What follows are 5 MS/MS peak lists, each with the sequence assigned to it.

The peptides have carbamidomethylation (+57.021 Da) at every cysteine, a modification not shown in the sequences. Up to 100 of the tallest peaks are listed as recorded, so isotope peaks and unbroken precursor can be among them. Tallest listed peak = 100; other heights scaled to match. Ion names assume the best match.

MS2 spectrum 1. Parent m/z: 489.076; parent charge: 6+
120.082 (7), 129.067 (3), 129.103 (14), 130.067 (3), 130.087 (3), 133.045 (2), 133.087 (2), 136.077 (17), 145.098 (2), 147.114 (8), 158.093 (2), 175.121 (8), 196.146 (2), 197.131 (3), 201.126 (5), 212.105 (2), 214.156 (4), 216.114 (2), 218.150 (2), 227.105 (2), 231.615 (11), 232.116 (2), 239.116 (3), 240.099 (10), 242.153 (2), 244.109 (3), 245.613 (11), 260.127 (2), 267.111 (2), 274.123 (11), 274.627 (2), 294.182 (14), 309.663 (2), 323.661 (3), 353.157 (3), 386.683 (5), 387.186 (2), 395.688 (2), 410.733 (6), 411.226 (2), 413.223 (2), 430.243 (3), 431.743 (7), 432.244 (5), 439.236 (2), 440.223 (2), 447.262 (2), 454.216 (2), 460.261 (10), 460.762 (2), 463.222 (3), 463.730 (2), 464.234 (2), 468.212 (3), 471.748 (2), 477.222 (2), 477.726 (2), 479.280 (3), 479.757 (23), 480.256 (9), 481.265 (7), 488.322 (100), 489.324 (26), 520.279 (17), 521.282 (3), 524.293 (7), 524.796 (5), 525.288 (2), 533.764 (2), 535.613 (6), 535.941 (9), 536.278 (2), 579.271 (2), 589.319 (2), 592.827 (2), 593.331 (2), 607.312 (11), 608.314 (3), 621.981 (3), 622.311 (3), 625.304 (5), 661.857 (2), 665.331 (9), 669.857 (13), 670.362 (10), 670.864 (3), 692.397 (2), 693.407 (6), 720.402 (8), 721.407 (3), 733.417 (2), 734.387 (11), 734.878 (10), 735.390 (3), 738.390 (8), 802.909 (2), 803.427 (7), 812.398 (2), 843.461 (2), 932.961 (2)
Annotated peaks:
- 175.12: y1 +R
- 430.24: y4 +PSA
- 733.42: y6 +FR
- 410.73: y7++ +S
- 460.26: y8++ +V
- 524.29: y9++ +Q
- 592.83: y10++ +H
- 669.86: y12++ +GP
- 734.39: y13++ +E
- 802.91: y14++ +H
- 535.61: y14+++
- 621.98: y16+++ +CV
- 353.16: b4
- 245.61: b5++ +H
- 274.12: b6++ +G
- 323.66: b7++ +V
- 395.69: b9++ +GS
- 477.22: b10++ +Y
- 533.76: b11++ +L
- 158.09: y1-NH3
- 413.22: y4-NH3
- 803.43: y7-NH3
- 843.46: y15-H2O++
- 386.68: b9-H2O++
- 468.21: b10-H2O++
- 120.08: imm. F
- 133.05: imm. C(cam)
- 136.08: imm. Y
- 274.63: b6++ isotope
- 387.19: b9-H2O++ isotope
- 460.76: y8++ isotope
- 477.73: b10++ isotope
- 524.80: y9++ isotope
- 593.33: y10++ isotope
- 622.31: y16+++ isotope
- 670.36: y12++ isotope
- 670.86: y12++ 2nd isotope
Peptide matches:
* HGTGHGVGSYLCVHEGPHQVSFRPSAR: 0.99
Monoisotopic mass: 2928.3950 Da
Protein: Aminopeptidase P1 (APP1, F4JQH3)
Residues: 510-536
Residues the ladder does not order: H1-G4, G8-S9, C12-V13, G16-P17, F22-R23, P24-A26

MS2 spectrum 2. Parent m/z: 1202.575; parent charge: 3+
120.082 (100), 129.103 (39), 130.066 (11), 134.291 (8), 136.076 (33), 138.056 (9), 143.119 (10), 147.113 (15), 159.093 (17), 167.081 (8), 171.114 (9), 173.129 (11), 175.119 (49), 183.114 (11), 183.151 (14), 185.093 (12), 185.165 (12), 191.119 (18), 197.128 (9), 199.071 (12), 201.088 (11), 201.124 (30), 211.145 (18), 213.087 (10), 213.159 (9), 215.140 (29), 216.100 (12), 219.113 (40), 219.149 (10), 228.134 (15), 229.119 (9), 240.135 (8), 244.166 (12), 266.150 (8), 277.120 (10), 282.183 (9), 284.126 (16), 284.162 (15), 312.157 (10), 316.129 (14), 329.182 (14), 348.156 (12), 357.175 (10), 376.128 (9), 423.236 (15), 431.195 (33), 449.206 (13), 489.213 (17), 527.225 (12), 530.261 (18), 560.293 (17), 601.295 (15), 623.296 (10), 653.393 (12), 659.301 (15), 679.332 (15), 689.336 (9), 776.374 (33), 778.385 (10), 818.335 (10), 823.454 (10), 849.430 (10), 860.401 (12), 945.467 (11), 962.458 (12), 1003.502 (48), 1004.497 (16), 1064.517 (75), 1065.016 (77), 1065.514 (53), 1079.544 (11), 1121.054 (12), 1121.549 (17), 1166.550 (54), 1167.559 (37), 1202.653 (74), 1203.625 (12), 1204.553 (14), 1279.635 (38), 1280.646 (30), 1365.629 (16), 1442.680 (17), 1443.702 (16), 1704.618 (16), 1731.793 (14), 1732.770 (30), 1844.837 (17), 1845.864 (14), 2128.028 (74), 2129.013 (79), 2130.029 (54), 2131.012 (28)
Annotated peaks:
- 175.12: y1 +R
- 423.24: y3 +FT
- 560.29: y4 +H
- 689.34: y5 +E
- 776.37: y6 +S
- 1003.50: y8 +NL
- 1166.55: y9 +Y
- 1279.64: y10 +L
- 1442.68: y11 +Y
- 1731.79: y13 +CE
- 1844.84: y14 +L
- 2128.03: y17 +PSV
- 1064.52: y17++
- 1121.05: y18++ +L
- 219.11: b2 +FA
- 348.16: b3 +E
- 449.21: b4 +T
- 431.20: b4-H2O
- 530.26: b5-H2O
- 659.30: b6-H2O
- 191.12: a2
- 167.08: internal-PS-H2O
- 173.13: internal-TV-CO
- 183.11: internal-TV-H2O
- 183.15: internal-LP-CO
- 185.09: internal-PS
- 185.17: internal-VL-CO
- 201.09: internal-AE
- 201.12: internal-TV
- 211.15: internal-LP
- 213.16: internal-VL
- 216.10: internal-TN
- 228.13: internal-NL
- 229.12: internal-VE
- 266.15: internal-PSV-H2O
- 284.16: internal-PSV
- 329.18: internal-TNL
- 376.13: internal-CTN
- 489.21: internal-CTNL
- 120.08: imm. F
- 136.08: imm. Y
- 1004.50: y8 isotope
- 1065.02: y17++ isotope
- 1065.51: y17++ 2nd isotope
- 1121.55: y18++ isotope
- 1167.56: y9 isotope
- 1280.65: y10 isotope
Peptide matches:
* FAETVEEACTNLLPSVLCEYLYNLSEHFTR: 0.99
Monoisotopic mass: 3604.6854 Da
Residues the ladder does not order: F1-A2, V5-L12, P14-V16, C18-E19, N23-L24, F28-T29

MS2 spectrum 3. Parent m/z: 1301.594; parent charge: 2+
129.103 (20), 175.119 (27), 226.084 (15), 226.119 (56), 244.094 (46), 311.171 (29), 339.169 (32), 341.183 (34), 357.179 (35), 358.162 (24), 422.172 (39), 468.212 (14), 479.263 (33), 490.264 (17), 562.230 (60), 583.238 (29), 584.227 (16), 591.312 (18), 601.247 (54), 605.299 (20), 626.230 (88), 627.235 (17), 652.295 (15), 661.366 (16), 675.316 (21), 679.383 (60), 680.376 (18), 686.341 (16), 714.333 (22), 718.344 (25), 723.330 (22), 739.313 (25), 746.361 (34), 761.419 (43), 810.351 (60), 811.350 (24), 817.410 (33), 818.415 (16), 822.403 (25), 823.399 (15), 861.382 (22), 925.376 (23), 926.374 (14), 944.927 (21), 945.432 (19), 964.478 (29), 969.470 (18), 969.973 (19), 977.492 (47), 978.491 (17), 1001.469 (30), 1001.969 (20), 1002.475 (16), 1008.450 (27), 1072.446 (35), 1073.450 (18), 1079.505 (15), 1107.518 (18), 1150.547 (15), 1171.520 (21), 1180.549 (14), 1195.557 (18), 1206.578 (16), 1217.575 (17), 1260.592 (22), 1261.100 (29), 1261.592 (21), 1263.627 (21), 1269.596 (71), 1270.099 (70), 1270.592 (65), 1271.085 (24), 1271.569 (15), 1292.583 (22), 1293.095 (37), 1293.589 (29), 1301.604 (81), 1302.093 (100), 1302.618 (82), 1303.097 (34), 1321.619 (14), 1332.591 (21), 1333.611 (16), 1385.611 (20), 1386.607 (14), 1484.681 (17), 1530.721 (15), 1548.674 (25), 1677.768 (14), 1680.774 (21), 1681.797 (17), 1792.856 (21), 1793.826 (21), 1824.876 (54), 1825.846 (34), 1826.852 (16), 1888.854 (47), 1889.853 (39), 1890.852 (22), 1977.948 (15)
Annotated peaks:
- 422.17: y3 +CDK
- 626.23: y5 +GM[Oxidation]
- 739.31: y6 +I
- 810.35: y7 +A
- 925.38: y8 +D
- 1072.45: y9 +F
- 1171.52: y10 +V
- 1385.61: y12 +DV
- 1548.67: y13 +Y
- 1888.85: y16 +PDK
- 944.93: y16++
- 1001.47: y17++ +L
- 244.09: b2 +EN
- 357.18: b3 +I
- 601.25: b5 +ED
- 714.33: b6 +L
- 1217.58: b10
- 1332.59: b11 +D
- 1530.72: b13 +VV
- 129.10: y1-H2O
- 562.23: y5-CH4SO
- 675.32: y6-CH4SO
- 861.38: y8-CH4SO
- 1008.45: y9-CH4SO
- 1107.52: y10-CH4SO
- 1206.58: y11-CH4SO
- 1321.62: y12-CH4SO
- 1484.68: y13-CH4SO
- 969.47: y17-CH4SO++
- 226.08: b2-H2O
- 339.17: b3-H2O
- 468.21: b4-H2O
- 583.24: b5-H2O
- 584.23: b5-NH3
- 686.34: a6
- 1269.60: precursor-CH4SO++
- 1292.58: precursor-H2O++
- 341.18: internal-PDK
- 358.16: internal-IED
- 718.34: internal-PDKYDV
- 627.24: y5 isotope
- 811.35: y7 isotope
- 926.37: y8 isotope
- 945.43: y16++ isotope
- 969.97: y17-CH4SO++ isotope
- 1001.97: y17++ isotope
- 1002.48: y17++ 2nd isotope
- 1073.45: y9 isotope
- 1270.10: precursor-CH4SO++ isotope
- 1270.59: precursor-CH4SO++ 2nd isotope
- 1271.09: precursor-CH4SO++ 3rd isotope
- 1293.10: precursor-H2O++ isotope
- 1293.59: precursor-H2O++ 2nd isotope
- 1386.61: y12 isotope
- 1889.85: y16 isotope
- 1890.85: y16 2nd isotope
Peptide matches:
* ENIEDLPDKYDVVFDAIGM[Oxidation]CDK: 0.99
Monoisotopic mass: 2601.1615 Da
Residues the ladder does not order: E1-N2, E4-D5, P7-K9, G18-M19, C20-K22

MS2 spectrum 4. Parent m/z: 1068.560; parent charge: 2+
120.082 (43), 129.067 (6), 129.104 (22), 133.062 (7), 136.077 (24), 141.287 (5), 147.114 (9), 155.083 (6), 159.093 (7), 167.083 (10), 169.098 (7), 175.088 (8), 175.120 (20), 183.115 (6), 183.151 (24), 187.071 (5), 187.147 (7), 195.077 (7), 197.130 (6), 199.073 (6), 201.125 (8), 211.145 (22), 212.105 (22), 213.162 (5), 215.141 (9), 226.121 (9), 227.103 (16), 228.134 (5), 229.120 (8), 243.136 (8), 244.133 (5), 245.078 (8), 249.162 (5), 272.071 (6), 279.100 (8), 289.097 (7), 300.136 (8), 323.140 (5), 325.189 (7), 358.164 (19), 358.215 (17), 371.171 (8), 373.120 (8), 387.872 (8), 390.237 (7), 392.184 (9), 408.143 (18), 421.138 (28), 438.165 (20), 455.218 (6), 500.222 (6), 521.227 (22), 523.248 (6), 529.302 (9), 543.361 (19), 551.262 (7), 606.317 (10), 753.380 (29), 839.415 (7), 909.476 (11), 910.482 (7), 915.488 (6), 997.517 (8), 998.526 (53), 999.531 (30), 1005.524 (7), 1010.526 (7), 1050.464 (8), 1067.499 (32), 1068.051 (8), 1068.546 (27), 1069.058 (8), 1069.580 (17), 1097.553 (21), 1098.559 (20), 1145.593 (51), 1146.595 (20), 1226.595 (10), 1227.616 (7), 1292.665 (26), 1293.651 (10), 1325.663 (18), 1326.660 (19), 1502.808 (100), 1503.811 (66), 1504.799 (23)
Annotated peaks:
- 175.12: y1 +R
- 543.36: y5
- 998.53: y9
- 1145.59: y10 +F
- 1292.67: y11 +F
- 1502.81: y13 +PL
- 392.18: b3 +IYD
- 521.23: b4 +E
- 249.16: a2
- 358.16: internal-DEL
- 358.22: internal-PLF
- 408.14: internal-YDE
- 455.22: internal-DELP
- 120.08: imm. F
- 136.08: imm. Y
- 999.53: y9 isotope
- 1146.60: y10 isotope
- 1503.81: y13 isotope
Peptide matches:
* IYDELPLFFPNEDALAIR: 0.90
Monoisotopic mass: 2135.0939 Da
Residues the ladder does not order: I1-D3, P6-L7, P10-D13, A14-I17

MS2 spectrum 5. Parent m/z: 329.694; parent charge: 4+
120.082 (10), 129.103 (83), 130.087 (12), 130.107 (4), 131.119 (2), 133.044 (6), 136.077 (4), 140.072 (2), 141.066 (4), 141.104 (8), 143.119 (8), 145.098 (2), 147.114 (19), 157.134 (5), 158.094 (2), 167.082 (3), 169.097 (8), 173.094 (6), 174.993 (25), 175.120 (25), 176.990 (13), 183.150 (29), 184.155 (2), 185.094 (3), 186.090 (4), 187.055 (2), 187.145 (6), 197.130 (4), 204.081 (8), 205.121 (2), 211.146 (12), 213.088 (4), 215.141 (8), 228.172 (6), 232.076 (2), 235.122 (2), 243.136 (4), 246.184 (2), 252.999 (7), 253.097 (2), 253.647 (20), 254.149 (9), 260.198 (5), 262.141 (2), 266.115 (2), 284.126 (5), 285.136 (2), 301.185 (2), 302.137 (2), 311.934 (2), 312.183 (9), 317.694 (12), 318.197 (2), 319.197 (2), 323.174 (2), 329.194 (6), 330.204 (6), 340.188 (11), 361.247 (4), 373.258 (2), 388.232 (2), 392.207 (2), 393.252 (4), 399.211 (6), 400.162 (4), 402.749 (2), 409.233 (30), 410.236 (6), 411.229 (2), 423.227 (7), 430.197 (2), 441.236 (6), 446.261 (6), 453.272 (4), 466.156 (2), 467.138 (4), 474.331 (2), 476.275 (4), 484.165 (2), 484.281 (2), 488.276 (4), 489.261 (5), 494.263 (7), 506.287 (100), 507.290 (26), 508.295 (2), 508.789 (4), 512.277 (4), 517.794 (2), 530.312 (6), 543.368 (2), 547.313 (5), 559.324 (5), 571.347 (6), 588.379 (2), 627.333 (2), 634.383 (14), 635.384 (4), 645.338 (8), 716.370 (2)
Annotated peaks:
- 175.12: y1 +R
- 312.18: y2 +H
- 409.23: y3 +P
- 205.12: y3++
- 506.29: y4 +P
- 253.65: y4++
- 634.38: y5 +K
- 317.69: y5++
- 402.75: y7++ +AV
- 453.27: y8++ +T
- 517.79: y9++ +E
- 311.93: y11++++ +PI
- 169.10: b2 +AP
- 411.23: b4 +IE
- 512.28: b5 +T
- 158.09: y1-NH3
- 392.21: y3-NH3
- 488.28: y4-H2O
- 489.26: y4-NH3
- 508.79: y9-H2O++
- 494.26: b5-H2O
- 141.10: a2
- 484.28: a5
- 284.13: internal-ETA-H2O
- 302.14: internal-ETA
- 340.19: internal-PIE
- 441.24: internal-PIET
- 254.15: y4++ isotope
- 318.20: y5++ isotope
- 410.24: y3 isotope
- 507.29: y4 isotope
- 508.30: y4 2nd isotope
- 635.38: y5 isotope
Peptide matches:
* APIETAVKPPHR: 0.99
Monoisotopic mass: 1314.7408 Da
Residues the ladder does not order: A6-V7

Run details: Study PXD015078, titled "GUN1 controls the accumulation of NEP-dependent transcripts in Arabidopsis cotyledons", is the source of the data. Derived from Arabidopsis thaliana. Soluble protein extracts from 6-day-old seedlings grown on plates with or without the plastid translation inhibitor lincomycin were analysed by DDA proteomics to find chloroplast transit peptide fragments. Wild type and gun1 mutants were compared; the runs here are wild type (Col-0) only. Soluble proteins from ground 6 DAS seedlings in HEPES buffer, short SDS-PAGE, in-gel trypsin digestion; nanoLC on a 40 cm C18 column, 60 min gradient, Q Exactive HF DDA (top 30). Protein digestion was performed with trypsin.